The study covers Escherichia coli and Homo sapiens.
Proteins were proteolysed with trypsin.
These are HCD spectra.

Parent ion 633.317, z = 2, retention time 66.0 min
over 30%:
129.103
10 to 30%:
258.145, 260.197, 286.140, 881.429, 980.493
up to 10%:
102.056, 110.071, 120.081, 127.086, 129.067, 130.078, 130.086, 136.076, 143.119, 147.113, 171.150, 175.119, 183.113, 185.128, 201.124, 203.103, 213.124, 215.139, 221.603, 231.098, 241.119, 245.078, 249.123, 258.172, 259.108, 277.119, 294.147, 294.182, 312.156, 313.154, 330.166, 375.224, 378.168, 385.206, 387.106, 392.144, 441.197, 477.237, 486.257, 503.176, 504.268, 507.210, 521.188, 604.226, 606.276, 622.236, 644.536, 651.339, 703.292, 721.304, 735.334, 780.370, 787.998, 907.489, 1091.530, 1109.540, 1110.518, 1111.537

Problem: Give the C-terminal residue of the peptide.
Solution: Lysine [K].

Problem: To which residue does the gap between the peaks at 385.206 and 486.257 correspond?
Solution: Delta = 101.051; match: threonine (T) (residue mass 101.048).

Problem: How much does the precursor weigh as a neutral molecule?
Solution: With 1.00728 as the proton mass, (m/z − 1.00728) × 2 = 1264.619 Da.

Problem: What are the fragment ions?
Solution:
a1: 129.103
a2: 258.145
b2: 286.140
y8: 980.493
y2: 260.197
y7: 881.429
internal FED: 392.144
y3: 375.224
immonium F: 120.081
y5: 651.339
y9: 1109.540
y1: 147.113
y1-NH3: 130.086
internal VT: 201.124
internal TE: 231.098
internal EVT-H2O: 312.156
immonium E: 102.056
y6: 780.370
internal EF: 277.119
internal EVT: 330.166
b3: 385.206
y4: 504.268
internal VT-H2O: 183.113
internal TEFE: 507.210
internal VTEF: 477.237
internal EFED: 521.188
internal ED: 245.078
y9-H2O: 1091.530
internal EF-CO: 249.123
internal EF-H2O: 259.108
b4: 486.257
internal TE-CO: 203.103
internal TEF: 378.168

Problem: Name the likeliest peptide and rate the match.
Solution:
#1 (cam)-VEVTEFEDIK	probable

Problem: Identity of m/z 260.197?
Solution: m/z 260.197 = y2; the last 2 residues (IK), charge 1+.